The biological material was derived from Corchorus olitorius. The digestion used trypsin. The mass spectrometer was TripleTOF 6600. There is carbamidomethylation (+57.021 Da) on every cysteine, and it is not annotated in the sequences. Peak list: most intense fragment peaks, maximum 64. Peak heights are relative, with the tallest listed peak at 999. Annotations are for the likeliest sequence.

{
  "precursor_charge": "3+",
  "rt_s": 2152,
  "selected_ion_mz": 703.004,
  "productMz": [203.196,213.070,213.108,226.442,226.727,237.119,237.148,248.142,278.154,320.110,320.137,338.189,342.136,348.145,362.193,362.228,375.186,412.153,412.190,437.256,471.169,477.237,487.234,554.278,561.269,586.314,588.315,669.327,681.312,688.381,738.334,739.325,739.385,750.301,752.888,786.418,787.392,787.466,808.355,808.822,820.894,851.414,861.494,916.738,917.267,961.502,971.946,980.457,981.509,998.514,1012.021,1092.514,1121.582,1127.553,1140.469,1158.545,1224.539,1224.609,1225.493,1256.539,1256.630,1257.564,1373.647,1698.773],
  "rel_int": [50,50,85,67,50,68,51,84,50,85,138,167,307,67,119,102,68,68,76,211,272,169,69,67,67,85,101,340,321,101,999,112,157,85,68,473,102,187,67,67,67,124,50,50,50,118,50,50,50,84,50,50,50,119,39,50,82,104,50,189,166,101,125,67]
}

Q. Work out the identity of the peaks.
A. 362.193 (y4) | 477.237 (y5) | 681.312 (y7) | 738.334 (y8) | 851.414 (y9) | 980.457 (y10) | 1224.539 (y12) | 338.189 (b3) | 437.256 (b4) | 786.418 (b7) | 998.514 (b9) | 1127.553 (b10) | 1256.539 (b11) | 1092.514 (y11-NH3) | 669.327 (b6-H2O) | 971.946 (b19-H2O++) | 342.136 (internal PDE) | 471.169 (internal PDEE) | 487.234 (internal HVSY) | 739.325 (y8 M+1)

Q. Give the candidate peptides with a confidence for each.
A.
  TVHVSYVPDEEIGGFDGSAK - 0.99

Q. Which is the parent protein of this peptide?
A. Peptidase M20 (COLO4_12209, A0A1R3K1R5), residues 150 to 169.

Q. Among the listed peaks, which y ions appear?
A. y4, y5, y7, y8, y9, y10 and y12.

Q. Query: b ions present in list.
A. b3, b4, b7, b9, b10 and b11.

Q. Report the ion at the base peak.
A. The peak at m/z 738.334 belongs to y8, i.e. the last 8 residues (GGFDGSAK), charge 1+.